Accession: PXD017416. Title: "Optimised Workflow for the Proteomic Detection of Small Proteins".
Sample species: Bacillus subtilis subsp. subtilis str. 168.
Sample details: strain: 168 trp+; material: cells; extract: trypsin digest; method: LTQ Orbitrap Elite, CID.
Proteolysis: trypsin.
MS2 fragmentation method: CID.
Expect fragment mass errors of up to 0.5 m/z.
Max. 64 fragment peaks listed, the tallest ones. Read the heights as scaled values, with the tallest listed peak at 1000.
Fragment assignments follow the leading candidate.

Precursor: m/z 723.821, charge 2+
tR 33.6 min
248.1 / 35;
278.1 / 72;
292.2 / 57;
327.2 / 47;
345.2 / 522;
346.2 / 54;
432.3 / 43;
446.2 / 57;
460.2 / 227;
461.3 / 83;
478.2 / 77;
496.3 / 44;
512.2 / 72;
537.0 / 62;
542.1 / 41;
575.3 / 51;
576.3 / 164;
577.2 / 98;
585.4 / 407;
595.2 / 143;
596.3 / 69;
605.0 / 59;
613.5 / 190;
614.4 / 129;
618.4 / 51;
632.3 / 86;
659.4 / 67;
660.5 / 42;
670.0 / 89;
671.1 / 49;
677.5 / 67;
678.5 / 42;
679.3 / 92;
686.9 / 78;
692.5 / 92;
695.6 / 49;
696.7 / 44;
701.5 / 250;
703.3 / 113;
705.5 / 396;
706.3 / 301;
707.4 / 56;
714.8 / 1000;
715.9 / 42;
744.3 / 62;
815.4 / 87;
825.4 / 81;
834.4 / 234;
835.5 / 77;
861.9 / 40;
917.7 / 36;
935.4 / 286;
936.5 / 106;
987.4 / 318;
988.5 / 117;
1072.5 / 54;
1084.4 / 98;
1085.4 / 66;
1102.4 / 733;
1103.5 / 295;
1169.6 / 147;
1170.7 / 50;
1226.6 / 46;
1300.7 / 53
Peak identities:
248.1 → y2
278.1 → b2
327.2 → y3-H2O
345.2 → y3
460.2 → y4
461.3 → y4 13C
512.2 → b4
537.0 → y10++
575.3 → y5
576.3 → y11-H2O++
585.4 → y11++
595.2 → b5-H2O
596.3 → b5-H2O 13C
632.3 → y6
703.3 → y7
714.8 → prec-H2O++
744.3 → b6
815.4 → b7
834.4 → y8
835.5 → y8 13C
935.4 → y9
936.5 → y9 13C
987.4 → b9
988.5 → b9 13C
1072.5 → y10
1084.4 → b10-H2O
1102.4 → b10
1103.5 → b10 13C
1169.6 → y11
1170.7 → y11 13C
1226.6 → y12
Top hit: (cam)-YGPHTMAGDDPTK (confidence 0.90)
Modified residues: carbamidomethylation on the N-terminus
Elemental formula: C61H91N17O22S
Share of listed intensity explained: 67%
Bonds covered: 11 of 12
Source protein: Pyruvate dehydrogenase E1 component subunit alpha (pdhA, P21881)
Protein positions: 271-283
Species: Bacillus subtilis
Precursor neutral mass: 1445.627 Da